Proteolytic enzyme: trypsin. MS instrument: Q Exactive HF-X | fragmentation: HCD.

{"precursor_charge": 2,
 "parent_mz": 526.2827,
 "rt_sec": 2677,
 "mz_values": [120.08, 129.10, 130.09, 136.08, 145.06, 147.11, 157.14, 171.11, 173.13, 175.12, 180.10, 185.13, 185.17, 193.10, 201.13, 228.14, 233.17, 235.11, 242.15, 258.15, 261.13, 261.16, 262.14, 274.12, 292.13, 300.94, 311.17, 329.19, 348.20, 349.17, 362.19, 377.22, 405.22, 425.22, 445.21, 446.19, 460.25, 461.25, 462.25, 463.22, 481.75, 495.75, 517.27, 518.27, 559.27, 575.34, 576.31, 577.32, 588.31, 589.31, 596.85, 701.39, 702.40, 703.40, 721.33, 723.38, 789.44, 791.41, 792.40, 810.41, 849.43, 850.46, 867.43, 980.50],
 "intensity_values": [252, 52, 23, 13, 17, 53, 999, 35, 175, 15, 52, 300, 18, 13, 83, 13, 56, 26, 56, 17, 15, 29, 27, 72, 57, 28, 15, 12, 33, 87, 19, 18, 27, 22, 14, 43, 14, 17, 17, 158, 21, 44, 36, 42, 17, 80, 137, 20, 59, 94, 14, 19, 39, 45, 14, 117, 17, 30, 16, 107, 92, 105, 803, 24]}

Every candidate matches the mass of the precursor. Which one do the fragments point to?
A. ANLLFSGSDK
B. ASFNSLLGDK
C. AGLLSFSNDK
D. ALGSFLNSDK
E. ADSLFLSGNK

D, ALGSFLNSDK.

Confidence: 0.99
Peaks accounted for:
- F immonium, 120.08
- y(1)-18, 129.10
- y(1)-17, 130.09
- int GS, 145.06
- y(1), 147.11
- a(2), 157.14
- int LG, 171.11
- b(2), 185.13
- int LN, 228.14
- int FL-28, 233.17
- int SF, 235.11
- b(3), 242.15
- int LGS, 258.15
- int FL, 261.16
- y(2), 262.14
- int GSF-18, 274.12
- int GSF, 292.13
- b(4)-18, 311.17
- b(4), 329.19
- y(3), 349.17
- y(6)^2, 362.19
- int LGSF, 405.22
- y(8)-18^2, 425.22
- y(4)-18, 445.21
- y(4)-17, 446.19
- y(4), 463.22
- y(9)-18^2, 481.75
- precursor-18^2, 517.27
- y(5), 576.31
- y(6), 723.38
- y(7)-18, 792.40
- y(7), 810.41
- y(8), 867.43
Probably co-isolated: SLFIAGPSEK, charge 2, m/z 524.79; its peaks: b(2) 201.13, b(3) 348.20, y(4) 460.25, y(6) 588.31, y(7) 701.39